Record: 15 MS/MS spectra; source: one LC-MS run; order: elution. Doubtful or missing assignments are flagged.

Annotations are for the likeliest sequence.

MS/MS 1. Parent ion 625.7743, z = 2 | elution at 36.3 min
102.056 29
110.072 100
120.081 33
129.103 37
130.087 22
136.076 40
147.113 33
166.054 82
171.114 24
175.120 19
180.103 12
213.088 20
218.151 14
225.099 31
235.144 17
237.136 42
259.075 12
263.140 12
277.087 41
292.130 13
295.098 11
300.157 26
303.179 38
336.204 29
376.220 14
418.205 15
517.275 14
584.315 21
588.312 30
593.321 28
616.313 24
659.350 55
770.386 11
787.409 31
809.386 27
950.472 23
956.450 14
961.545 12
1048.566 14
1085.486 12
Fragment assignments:
| m/z | ion |
|---|---|
| 166.054 | y1 |
| 295.098 | y2 |
| 237.136 | b2 |
| 336.204 | b3 |
| 809.386 | b7 |
| 956.450 | b8 |
| 1085.486 | b9 |
| 277.087 | y2-18 |
| 102.056 | imm(E) |
| 110.072 | imm(H) |
| 120.081 | imm(F) |
Peptide call: VHVTQEDFEM[Oxidation] (99%)
Chemical formula: C53H79N13O20S
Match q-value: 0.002
Peptide ends: one end was not made by the enzyme

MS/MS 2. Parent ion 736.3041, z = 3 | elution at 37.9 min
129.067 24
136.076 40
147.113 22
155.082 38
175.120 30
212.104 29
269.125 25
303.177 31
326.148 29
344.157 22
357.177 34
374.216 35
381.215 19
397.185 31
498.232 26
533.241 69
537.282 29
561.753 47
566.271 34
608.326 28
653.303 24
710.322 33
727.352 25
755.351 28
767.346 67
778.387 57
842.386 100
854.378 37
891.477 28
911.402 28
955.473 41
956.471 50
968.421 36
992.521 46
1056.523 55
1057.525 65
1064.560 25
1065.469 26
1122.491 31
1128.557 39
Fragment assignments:
| m/z | ion |
|---|---|
| 175.120 | y1 |
| 566.271 | y6 |
| 653.303 | y7 |
| 710.322 | y8 |
| 767.346 | y9 |
| 854.378 | y10 |
| 911.402 | y11 |
| 968.421 | y12 |
| 1065.469 | y13 |
| 533.241 | y13^2 |
| 1122.491 | y14 |
| 561.753 | y14^2 |
| 212.104 | internal GGP |
| 269.125 | internal GPGG |
| 136.076 | imm(Y) |
Peptide call: NM[Oxidation]GGPYGGGN[Deamidated]YGPGGSGGSGGYGGR (40%); or N[Deamidated]M[Oxidation]GGPYGGGNYGPGGSGGSGGYGGR (30%); or NM[Oxidation]GGPYGGGNYGPGGSGGSGGYGGR selected as M+1 (5%)

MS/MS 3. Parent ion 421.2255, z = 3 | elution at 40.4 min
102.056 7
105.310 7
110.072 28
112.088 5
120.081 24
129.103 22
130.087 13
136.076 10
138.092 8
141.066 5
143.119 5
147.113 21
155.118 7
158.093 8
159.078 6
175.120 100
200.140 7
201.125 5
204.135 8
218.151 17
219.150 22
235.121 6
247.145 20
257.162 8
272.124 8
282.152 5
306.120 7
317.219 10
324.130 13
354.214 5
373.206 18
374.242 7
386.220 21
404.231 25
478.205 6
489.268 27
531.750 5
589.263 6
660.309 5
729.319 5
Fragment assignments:
| m/z | ion |
|---|---|
| 147.113 | y1 |
| 218.151 | y2 |
| 317.219 | y3 |
| 489.268 | y5 |
| 324.130 | b3 |
| 478.205 | b5 |
| 660.309 | b7 |
| 129.103 | y1-18 |
| 130.087 | y1-17 |
| 200.140 | y2-18 |
| 201.125 | y2-17 |
| 306.120 | b3-18 |
| 159.078 | a2 |
| 272.124 | internal GDV |
| 102.056 | imm(E) |
| 110.072 | imm(H) |
Peptide call: GEHPGLS[Dehydrated]IGDVAK (85%)
Chemical formula: C55H88N16O18
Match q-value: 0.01

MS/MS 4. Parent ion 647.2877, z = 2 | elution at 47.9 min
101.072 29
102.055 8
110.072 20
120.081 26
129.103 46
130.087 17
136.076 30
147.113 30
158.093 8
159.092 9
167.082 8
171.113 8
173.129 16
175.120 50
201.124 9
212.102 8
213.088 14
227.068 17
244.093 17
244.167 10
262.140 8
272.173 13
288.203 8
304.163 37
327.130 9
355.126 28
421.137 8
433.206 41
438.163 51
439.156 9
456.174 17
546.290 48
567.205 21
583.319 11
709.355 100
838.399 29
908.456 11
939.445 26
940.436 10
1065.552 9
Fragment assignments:
| m/z | ion |
|---|---|
| 175.120 | y1 |
| 304.163 | y2 |
| 433.206 | y3 |
| 546.290 | y4 |
| 709.355 | y5 |
| 838.399 | y6 |
| 939.445 | y7 |
| 227.068 | b2 |
| 355.126 | b3 |
| 456.174 | b4 |
| 158.093 | y1-17 |
| 438.163 | b4-18 |
| 567.205 | b5-18 |
| 102.055 | a1 |
| 327.130 | a3 |
| 101.072 | imm(Q) |
| 136.076 | imm(Y) |
Peptide call: ED[Dehydrated]QTEYLEER (60%); or E[Dehydrated]DQTEYLEER (30%)
These differ only in where the modification sits.

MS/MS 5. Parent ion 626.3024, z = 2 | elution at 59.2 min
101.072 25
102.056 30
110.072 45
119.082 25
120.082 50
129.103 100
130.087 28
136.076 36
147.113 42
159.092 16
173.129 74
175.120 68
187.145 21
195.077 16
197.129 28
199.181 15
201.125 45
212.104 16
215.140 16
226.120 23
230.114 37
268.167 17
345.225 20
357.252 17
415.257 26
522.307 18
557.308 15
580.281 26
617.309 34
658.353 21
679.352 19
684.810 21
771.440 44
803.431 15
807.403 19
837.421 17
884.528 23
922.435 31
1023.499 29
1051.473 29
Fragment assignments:
| m/z | ion |
|---|---|
| 175.120 | y1 |
| 580.281 | y4 |
| 679.352 | y5 |
| 807.403 | y6 |
| 922.435 | y7 |
| 1051.473 | y8 |
| 201.125 | b2 |
| 173.129 | a2 |
| 101.072 | imm(Q) |
| 102.056 | imm(E) |
Peptide call: SLEDQVEM[Dioxidation]LR (85%)
Chemical formula: C50H86N14O21S
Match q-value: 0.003

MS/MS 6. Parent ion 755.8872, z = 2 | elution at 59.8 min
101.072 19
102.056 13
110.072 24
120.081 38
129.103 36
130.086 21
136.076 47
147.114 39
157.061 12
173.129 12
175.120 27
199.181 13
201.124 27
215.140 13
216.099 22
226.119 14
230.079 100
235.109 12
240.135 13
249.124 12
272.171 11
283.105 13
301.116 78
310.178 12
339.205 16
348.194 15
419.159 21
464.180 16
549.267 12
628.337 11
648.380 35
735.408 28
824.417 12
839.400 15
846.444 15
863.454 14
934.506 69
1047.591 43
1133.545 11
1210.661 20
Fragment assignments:
| m/z | ion |
|---|---|
| 147.114 | y1 |
| 310.178 | y2 |
| 648.380 | y5 |
| 735.408 | y6 |
| 934.506 | y8 |
| 1047.591 | y9 |
| 1210.661 | y10 |
| 230.079 | b2 |
| 301.116 | b3 |
| 464.180 | b4 |
| 129.103 | y1-18 |
| 130.086 | y1-17 |
| 846.444 | y7-17 |
| 283.105 | b3-18 |
| 216.099 | internal QS |
| 226.119 | internal PQ |
| 235.109 | internal AY |
| 339.205 | internal PQL |
| 348.194 | internal AYL |
| 101.072 | imm(Q) |
| 136.076 | imm(Y) |
Peptide call: NN[Deamidated]AYLAQSPQLYK (60%); or N[Deamidated]NAYLAQSPQLYK (40%)
These differ only in where the modification sits.

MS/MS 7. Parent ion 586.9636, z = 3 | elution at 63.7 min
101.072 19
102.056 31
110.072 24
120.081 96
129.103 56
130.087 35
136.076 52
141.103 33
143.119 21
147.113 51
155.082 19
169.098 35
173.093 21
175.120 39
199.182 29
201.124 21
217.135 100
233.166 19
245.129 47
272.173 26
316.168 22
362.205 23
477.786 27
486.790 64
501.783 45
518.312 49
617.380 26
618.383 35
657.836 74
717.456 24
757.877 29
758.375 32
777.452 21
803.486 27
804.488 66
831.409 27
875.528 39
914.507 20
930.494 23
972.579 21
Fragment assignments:
| m/z | ion |
|---|---|
| 147.113 | y1 |
| 362.205 | y3 |
| 657.836 | y11^2 |
| 757.877 | y13^2 |
| 831.409 | y14^2 |
| 245.129 | b2 |
| 316.168 | b3 |
| 129.103 | y1-18 |
| 130.087 | y1-17 |
| 173.093 | y3-17^2 |
| 217.135 | a2 |
| 101.072 | imm(Q) |
| 102.056 | imm(E) |
| 120.081 | imm(F) |
| 758.375 | y13^2 13C |
Peptide call: PFAEPGRPPDWFSQK (90%)
Chemical formula: C83H115N21O22
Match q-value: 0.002

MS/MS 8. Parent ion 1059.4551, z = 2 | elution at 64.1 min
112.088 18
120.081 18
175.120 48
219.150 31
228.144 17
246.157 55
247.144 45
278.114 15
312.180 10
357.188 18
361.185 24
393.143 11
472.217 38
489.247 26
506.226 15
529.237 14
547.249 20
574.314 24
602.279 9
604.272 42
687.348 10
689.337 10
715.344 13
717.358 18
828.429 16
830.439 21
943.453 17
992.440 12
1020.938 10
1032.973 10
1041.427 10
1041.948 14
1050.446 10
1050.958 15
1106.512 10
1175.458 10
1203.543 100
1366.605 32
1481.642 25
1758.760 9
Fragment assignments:
| m/z | ion |
|---|---|
| 175.120 | y1 |
| 246.157 | y2 |
| 361.185 | y3 |
| 489.247 | y4 |
| 604.272 | y5 |
| 717.358 | y6 |
| 830.439 | y7 |
| 1175.458 | y9 |
| 228.144 | b2 |
| 357.188 | b3 |
| 472.217 | b4 |
| 529.237 | b5 |
| 715.344 | b7 |
| 828.429 | b8 |
| 943.453 | b9 |
| 1106.512 | b10 |
| 687.348 | a7 |
| 1050.446 | parent-18^2 |
| 1050.958 | parent-17^2 |
| 112.088 | imm(R-17) |
Peptide call: RAEDGSVIDYELIDQDAR plus an iron(III) ion in place of three protons (+52.911 Da), site not determined (90%)

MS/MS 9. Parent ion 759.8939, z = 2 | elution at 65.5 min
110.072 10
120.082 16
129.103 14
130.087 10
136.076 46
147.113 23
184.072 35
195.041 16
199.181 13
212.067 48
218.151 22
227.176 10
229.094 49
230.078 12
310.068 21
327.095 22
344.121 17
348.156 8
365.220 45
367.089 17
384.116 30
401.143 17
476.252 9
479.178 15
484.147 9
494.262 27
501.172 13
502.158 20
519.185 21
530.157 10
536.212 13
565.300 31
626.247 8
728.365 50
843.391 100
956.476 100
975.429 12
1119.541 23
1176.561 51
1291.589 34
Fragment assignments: none made
Peptide call: no peptide assigned

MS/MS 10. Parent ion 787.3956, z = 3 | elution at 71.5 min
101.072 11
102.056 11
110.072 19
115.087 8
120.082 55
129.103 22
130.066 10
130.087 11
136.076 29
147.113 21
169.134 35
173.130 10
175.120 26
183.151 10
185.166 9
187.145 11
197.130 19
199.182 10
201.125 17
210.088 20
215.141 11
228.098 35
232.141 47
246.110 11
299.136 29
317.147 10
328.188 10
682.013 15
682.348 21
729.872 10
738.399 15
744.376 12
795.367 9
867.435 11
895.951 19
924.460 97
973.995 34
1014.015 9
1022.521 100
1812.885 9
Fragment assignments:
| m/z | ion |
|---|---|
| 175.120 | y1 |
| 232.141 | y2 |
| 729.872 | y12^2 |
| 867.435 | y15^2 |
| 895.951 | y16^2 |
| 924.460 | y17^2 |
| 973.995 | y18^2 |
| 1022.521 | y19^2 |
| 246.110 | b3 |
| 317.147 | b4 |
| 1014.015 | y19-17^2 |
| 228.098 | b3-18 |
| 299.136 | b4-18 |
| 169.134 | internal PV-28 |
| 187.145 | internal TI-28 |
| 197.130 | internal PV |
| 215.141 | internal TI |
| 102.056 | imm(E) |
| 120.082 | imm(F) |
Peptide call: GSTAPVGGGAFPTIVEREPW[Trp->Kynurenin]DGR (35%)

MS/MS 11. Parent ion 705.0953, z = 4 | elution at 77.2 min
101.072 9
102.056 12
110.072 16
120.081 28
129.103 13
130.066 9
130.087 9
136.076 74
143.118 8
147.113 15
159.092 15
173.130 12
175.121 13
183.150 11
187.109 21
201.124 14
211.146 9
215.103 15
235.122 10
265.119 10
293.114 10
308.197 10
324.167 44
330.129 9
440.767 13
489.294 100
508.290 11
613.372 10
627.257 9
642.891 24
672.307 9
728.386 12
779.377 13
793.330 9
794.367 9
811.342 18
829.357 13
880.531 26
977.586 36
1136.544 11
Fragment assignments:
| m/z | ion |
|---|---|
| 324.167 | y3 |
| 508.290 | y5 |
| 728.386 | y7 |
| 794.367 | b16^2 |
| 102.056 | imm(E) |
| 110.072 | imm(H) |
| 136.076 | imm(Y) |
Peptide call: TTGIVM[Oxidation]DSGDGVTHTVPIYEGYALPHA (35%)

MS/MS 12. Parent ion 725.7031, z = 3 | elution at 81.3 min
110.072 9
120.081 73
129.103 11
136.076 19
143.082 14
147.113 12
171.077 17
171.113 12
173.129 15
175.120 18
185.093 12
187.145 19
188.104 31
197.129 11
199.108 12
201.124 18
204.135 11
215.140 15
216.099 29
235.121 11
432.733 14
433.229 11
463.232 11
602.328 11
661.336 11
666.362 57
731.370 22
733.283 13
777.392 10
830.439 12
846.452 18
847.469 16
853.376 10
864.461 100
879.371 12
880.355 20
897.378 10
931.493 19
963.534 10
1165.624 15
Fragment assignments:
| m/z | ion |
|---|---|
| 147.113 | y1 |
| 204.135 | y2 |
| 666.362 | y6 |
| 864.461 | y8 |
| 432.733 | y8^2 |
| 963.534 | y9 |
| 1165.624 | y11 |
| 216.099 | b2 |
| 897.378 | b8 |
| 129.103 | y1-18 |
| 846.452 | y8-18 |
| 733.283 | b7-17 |
| 879.371 | b8-18 |
| 880.355 | b8-17 |
| 188.104 | a2 |
| 171.113 | internal PT-28 |
| 173.129 | internal TV-28 |
| 187.145 | internal IT-28 |
| 197.129 | internal VP |
| 199.108 | internal PT |
| 201.124 | internal TV |
| 215.140 | internal IT |
| 235.121 | internal PH |
| 463.232 | internal PHLD |
| 661.336 | internal PTPHLD |
| 110.072 | imm(H) |
| 120.081 | imm(F) |
Peptide call: NTN[Deamidated]GSQFFITTVPTPHLDGK (80%)

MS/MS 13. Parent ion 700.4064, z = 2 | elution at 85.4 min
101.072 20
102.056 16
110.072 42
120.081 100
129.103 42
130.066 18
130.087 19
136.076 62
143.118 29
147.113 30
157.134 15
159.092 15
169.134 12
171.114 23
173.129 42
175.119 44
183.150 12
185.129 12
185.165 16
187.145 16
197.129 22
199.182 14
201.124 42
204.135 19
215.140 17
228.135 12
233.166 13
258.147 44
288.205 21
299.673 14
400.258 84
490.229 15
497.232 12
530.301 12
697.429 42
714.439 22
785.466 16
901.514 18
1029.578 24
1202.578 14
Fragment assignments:
| m/z | ion |
|---|---|
| 147.113 | y1 |
| 204.135 | y2 |
| 400.258 | y4 |
| 697.429 | y7 |
| 901.514 | y9 |
| 1029.578 | y11 |
| 201.124 | b2 |
| 258.147 | b3 |
| 129.103 | y1-18 |
| 130.087 | y1-17 |
| 173.129 | a2 |
| 143.118 | internal LG-28 |
| 169.134 | internal PV-28 |
| 171.114 | internal LG |
| 197.129 | internal PV |
| 228.135 | internal GLG |
| 120.081 | imm(F) |
Peptide call: SLGLGAGFPSIPVGK (99%)
Chemical formula: C65H106N16O18
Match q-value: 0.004
Peptide ends: one end was not made by the enzyme

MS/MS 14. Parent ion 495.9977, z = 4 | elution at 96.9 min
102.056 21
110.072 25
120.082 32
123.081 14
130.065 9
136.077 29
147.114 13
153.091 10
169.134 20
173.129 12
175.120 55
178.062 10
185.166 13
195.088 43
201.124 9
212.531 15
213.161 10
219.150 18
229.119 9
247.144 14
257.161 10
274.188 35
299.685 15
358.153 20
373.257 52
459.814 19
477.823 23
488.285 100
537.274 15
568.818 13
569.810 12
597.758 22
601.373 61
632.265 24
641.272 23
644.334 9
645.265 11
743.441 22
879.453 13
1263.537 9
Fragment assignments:
| m/z | ion |
|---|---|
| 175.120 | y1 |
| 274.188 | y2 |
| 373.257 | y3 |
| 488.285 | y4 |
| 601.373 | y5 |
| 568.818 | y10^2 |
| 195.088 | b2 |
| 358.153 | b3 |
| 645.265 | b6 |
| 597.758 | b11^2 |
| 641.272 | b12^2 |
| 257.161 | y2-17 |
| 1263.537 | b12-18 |
| 632.265 | b12-18^2 |
| 185.166 | internal LV-28 |
| 201.124 | internal LD-28 |
| 213.161 | internal LV |
| 229.119 | internal LD |
| 102.056 | imm(E) |
| 110.072 | imm(H) |
| 136.077 | imm(Y) |
Peptide call: GHYTEGAELVDSVLDVVR and a sodium ion in place of a proton (+21.982 Da), position not fixed by the fragments (90%)

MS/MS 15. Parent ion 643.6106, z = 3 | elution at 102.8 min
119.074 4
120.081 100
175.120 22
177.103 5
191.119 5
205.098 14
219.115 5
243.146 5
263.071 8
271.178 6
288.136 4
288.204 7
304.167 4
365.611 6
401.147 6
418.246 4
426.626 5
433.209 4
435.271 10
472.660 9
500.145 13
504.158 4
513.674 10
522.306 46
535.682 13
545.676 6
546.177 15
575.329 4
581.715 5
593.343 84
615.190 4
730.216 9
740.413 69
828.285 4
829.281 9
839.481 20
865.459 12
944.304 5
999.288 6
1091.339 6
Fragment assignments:
| m/z | ion |
|---|---|
| 175.120 | y1 |
| 288.204 | y2 |
| 435.271 | y3 |
| 522.306 | y4 |
| 593.343 | y5 |
| 740.413 | y6 |
| 839.481 | y7 |
| 205.098 | b2 |
| 304.167 | b3 |
| 433.209 | b4 |
| 828.285 | b7 |
| 271.178 | y2-17 |
| 418.246 | y3-17 |
| 575.329 | y5-18 |
| 177.103 | a2 |
| 191.119 | internal FA-28 |
| 219.115 | internal FA |
| 263.071 | internal DM[Oxidation] |
| 120.081 | imm(F) |
Peptide call: FGVEQDVDM[Oxidation]VFASFIR plus an iron(III) ion in place of three protons (+52.911 Da), site not determined (90%)

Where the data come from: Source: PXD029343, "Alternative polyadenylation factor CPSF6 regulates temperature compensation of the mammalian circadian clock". The sample comes from Homo sapiens. Cells lysed in 4% SDS, reduced/alkylated, acetone-precipitated, LysC/trypsin digested, SDB-RPS StageTip cleanup; 120-min gradient on 50-cm C18 column, nanoLC 1200 coupled to Q Exactive HF-X, data-dependent top-15, label-free quantification. Recorded for this sample: strain: U-2 OS; material: cells. Proteins were cut into peptides with trypsin. The peptide ions were fragmented by HCD.